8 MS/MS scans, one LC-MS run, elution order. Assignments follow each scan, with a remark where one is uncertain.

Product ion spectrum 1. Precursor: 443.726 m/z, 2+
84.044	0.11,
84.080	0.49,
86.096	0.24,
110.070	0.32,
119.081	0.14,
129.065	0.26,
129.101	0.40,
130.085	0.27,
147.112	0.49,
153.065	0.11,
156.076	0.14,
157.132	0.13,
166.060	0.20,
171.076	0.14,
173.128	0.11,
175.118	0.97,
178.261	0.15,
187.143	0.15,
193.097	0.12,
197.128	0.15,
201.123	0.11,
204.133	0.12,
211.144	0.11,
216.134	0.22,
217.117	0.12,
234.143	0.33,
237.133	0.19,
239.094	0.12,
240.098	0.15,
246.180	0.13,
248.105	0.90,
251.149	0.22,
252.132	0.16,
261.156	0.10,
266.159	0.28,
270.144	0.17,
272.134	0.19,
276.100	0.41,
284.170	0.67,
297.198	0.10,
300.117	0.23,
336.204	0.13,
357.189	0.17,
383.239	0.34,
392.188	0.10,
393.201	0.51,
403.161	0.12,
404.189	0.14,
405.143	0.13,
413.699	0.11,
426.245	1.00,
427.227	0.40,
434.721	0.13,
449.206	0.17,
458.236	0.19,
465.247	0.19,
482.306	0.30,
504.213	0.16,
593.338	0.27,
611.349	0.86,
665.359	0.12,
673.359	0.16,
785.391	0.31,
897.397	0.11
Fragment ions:
147.11,y1
284.17,y2
383.24,y3
482.31,y4
611.35,y5
785.39,y6
393.20,y6^2
276.10,b2
405.14,b3
504.21,b4
129.10,y1-H2O
130.09,y1-NH3
266.16,y2-H2O
593.34,y5-H2O
248.11,a2
434.72,precursor-H2O^2
336.20,int VVH
403.16,int C[+71.0371]EV
465.25,int EVVH
84.04,imm. E-H2O
84.08,imm. K-NH3
110.07,imm. H
Best hit: TC[+71.0371]EVVHK, probability 0.90

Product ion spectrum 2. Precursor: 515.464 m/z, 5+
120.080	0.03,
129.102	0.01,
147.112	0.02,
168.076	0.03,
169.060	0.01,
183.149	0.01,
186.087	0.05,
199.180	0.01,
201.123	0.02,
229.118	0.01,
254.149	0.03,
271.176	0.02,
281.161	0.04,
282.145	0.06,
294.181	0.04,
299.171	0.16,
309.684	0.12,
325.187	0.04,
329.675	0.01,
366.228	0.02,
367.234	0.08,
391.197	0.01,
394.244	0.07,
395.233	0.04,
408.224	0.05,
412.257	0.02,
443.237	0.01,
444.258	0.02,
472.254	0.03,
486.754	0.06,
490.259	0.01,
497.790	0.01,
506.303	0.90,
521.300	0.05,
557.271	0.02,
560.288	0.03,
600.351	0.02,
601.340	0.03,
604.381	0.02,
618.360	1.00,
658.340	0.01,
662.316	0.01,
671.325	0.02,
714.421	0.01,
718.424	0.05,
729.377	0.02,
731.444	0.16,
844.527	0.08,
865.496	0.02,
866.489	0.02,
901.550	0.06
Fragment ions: none made
Best hit: unidentified

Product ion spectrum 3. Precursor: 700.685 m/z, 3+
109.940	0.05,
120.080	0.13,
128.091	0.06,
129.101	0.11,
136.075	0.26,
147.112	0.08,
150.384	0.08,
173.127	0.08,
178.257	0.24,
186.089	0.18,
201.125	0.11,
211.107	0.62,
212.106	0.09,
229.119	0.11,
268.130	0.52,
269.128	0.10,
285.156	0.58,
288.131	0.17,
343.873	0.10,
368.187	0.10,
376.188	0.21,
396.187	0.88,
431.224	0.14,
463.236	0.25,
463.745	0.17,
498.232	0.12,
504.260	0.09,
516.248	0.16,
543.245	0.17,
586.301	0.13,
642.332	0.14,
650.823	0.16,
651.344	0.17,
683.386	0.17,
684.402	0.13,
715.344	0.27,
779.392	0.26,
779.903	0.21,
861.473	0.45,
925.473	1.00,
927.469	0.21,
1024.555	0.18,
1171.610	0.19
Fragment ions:
147.11,y1
715.34,y5
925.47,y7
463.24,y7^2
1024.56,y8
1171.61,y9
586.30,y9^2
650.82,y10^2
779.39,y13^2
211.11,b2
268.13,b3
396.19,b4
129.10,y1-H2O
861.47,y7-CH4SO
504.26,y8-NH3^2
173.13,int TV-CO
186.09,int GQ
201.13,int TV
229.12,int VE
376.19,int VEF
120.08,imm. F
Best hit: IN[Ammonia-loss]GQFGTVEFVPIHFM[Oxidation]HK, probability 0.70 / anything else, probability 0.30

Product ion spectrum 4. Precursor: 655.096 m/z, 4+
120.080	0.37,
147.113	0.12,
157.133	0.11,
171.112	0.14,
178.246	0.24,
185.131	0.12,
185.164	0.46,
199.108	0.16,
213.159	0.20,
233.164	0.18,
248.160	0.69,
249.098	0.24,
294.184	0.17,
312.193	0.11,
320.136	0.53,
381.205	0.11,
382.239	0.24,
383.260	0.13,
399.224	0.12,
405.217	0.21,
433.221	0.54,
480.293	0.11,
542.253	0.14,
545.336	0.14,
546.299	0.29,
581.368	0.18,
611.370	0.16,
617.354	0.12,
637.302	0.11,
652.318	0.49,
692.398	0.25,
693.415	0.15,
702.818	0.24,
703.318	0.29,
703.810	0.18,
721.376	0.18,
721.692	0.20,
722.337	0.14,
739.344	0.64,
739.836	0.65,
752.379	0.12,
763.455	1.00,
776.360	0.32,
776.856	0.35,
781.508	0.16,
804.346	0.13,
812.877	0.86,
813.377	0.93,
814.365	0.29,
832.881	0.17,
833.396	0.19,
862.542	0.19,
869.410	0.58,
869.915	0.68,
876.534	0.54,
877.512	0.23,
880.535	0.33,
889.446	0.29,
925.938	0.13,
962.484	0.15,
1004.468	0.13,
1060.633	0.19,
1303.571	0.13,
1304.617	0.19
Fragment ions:
147.11,y1
248.16,y2
752.38,y6
889.45,y7
1004.47,y8
652.32,y11^2
739.34,y12^2
812.88,y13^2
542.25,y13^3
869.41,y14^2
962.48,y16^2
171.11,b1
383.26,b3
581.37,b5
880.54,b8
804.35,y13-NH3^2
382.24,b7-H2O^2
862.54,b8-H2O
312.19,int LPT
399.22,int PTLS
611.37,int PTLSVL
120.08,imm. F
813.38,y13^2 13C
869.92,y14^2 13C
Best hit: [+42.0106]-KVLPTLSVLFC[+71.0371]GEIDHFKNDTK, probability 0.40 / anything else, probability 0.60

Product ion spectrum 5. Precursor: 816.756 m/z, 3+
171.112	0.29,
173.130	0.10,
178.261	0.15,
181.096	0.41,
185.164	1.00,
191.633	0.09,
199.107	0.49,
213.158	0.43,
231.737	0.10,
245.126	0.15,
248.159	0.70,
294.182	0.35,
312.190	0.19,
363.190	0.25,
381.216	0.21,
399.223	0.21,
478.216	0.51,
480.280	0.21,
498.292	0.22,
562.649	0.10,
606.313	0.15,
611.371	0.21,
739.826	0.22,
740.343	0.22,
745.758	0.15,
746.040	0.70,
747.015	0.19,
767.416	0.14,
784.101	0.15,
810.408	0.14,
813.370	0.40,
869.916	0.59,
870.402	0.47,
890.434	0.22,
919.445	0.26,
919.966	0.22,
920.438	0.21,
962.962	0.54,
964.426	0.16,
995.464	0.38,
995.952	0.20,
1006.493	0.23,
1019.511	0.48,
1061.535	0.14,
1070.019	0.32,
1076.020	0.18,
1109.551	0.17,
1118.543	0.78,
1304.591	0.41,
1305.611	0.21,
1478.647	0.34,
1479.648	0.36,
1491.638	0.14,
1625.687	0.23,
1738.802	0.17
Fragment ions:
248.16,y2
363.19,y3
478.22,y4
606.31,y5
890.43,y7
1118.54,y9
1304.59,y11
1478.65,y12
739.83,y12^2
813.37,y13^2
1738.80,y14
869.92,y14^2
919.45,y15^2
962.96,y16^2
1019.51,y17^2
1070.02,y18^2
213.16,b2
611.37,b6
1109.55,y19-H2O^2
185.16,a2
171.11,int PT-CO
181.10,int PT-H2O
199.11,int PT
294.18,int LPT-H2O
312.19,int LPT
399.22,int PTLS
498.29,int PTLSV
1479.65,y12 13C
Best hit: VLPTLSVLFC[+71.0371]GEIDHFKN[+0.9840]DTK, probability 0.90

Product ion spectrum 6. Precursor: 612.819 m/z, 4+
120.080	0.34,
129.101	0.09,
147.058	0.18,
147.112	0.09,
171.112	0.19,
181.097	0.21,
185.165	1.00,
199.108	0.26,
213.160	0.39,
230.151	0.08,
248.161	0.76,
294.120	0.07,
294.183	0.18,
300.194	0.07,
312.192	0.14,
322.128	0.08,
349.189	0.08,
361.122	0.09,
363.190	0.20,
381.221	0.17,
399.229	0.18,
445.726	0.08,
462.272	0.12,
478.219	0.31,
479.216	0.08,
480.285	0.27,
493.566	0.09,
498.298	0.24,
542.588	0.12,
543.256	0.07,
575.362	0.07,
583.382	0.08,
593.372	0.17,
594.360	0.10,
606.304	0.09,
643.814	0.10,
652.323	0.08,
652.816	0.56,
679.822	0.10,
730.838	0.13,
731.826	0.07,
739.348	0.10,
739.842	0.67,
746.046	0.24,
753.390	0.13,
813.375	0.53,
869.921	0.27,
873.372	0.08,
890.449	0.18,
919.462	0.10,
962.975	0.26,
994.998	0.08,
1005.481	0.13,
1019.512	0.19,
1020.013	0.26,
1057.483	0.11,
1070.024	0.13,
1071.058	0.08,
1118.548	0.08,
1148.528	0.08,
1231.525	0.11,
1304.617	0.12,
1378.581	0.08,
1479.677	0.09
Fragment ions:
147.11,y1
248.16,y2
363.19,y3
478.22,y4
606.30,y5
753.39,y6
890.45,y7
445.73,y7^2
1005.48,y8
1118.55,y9
1304.62,y11
652.82,y11^2
739.84,y12^2
493.57,y12^3
813.38,y13^2
542.59,y13^3
869.92,y14^2
919.46,y15^2
962.98,y16^2
1019.51,y17^2
1070.02,y18^2
746.05,y19^3
213.16,b2
230.15,y2-H2O
643.81,y11-H2O^2
730.84,y12-H2O^2
593.37,b6-H2O
185.17,a2
199.11,int PT
294.18,int LPT-H2O
300.19,int LSV
312.19,int LPT
322.13,int FC[+71.0371]
361.12,int C[+71.0371]GE
399.23,int PTLS
498.30,int PTLSV
120.08,imm. F
1020.01,y17^2 13C
Best hit: VLPTLSVLFC[+71.0371]GEIDHFKN[+0.9840]DTK, probability 0.90

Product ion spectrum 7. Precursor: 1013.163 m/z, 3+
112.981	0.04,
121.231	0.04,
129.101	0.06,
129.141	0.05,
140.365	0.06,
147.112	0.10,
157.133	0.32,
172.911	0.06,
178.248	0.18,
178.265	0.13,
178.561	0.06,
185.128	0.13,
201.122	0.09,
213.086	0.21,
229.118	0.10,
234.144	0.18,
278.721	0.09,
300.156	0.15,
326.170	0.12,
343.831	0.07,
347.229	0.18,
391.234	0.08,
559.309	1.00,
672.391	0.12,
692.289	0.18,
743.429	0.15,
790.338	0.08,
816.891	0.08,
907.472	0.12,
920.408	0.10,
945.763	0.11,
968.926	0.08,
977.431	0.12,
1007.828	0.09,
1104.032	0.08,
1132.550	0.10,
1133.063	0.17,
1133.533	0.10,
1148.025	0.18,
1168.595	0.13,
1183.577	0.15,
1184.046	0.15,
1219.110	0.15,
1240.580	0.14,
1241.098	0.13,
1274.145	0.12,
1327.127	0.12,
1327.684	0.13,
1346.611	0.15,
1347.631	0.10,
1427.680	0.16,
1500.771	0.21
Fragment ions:
147.11,y1
234.14,y2
347.23,y3
559.31,y5
672.39,y6
743.43,y7
1132.55,y20^2
185.13,b2
300.16,b3
692.29,b13^2
977.43,b18^2
1148.03,b21^2
129.10,y1-H2O
790.34,b15-H2O^2
968.93,b18-NH3^2
157.13,a2
201.12,int IS
213.09,int PD
229.12,int ID
326.17,int IPD
Best hit: AIDSSQTAGYHVDLTIQDLLDAIPDISK and a potassium ion in place of a proton (+37.956 Da), position not fixed by the fragments, probability 0.40 / anything else, probability 0.60

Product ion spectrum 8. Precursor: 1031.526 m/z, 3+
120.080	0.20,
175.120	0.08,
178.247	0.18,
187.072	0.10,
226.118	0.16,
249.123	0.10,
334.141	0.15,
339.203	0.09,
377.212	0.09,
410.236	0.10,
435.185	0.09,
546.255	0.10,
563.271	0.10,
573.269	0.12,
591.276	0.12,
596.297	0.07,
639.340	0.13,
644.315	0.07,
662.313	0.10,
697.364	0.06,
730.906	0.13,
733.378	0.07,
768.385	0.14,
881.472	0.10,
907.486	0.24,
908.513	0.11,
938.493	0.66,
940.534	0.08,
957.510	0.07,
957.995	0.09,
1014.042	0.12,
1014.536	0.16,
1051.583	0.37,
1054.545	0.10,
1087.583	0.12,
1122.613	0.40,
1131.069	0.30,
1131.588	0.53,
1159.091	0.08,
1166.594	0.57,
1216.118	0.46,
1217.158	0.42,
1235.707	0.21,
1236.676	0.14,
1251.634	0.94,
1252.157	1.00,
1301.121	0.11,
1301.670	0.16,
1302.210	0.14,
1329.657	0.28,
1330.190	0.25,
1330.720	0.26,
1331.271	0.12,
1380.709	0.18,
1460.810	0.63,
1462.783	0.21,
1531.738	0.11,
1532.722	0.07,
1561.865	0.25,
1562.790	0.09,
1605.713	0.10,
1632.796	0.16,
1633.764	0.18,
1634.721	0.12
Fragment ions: none made
Best hit: unassigned

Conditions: Conditions of this sample: organism: Saccharomyces cerevisiae. The digestion used trypsin. Fragmentation technique: HCD.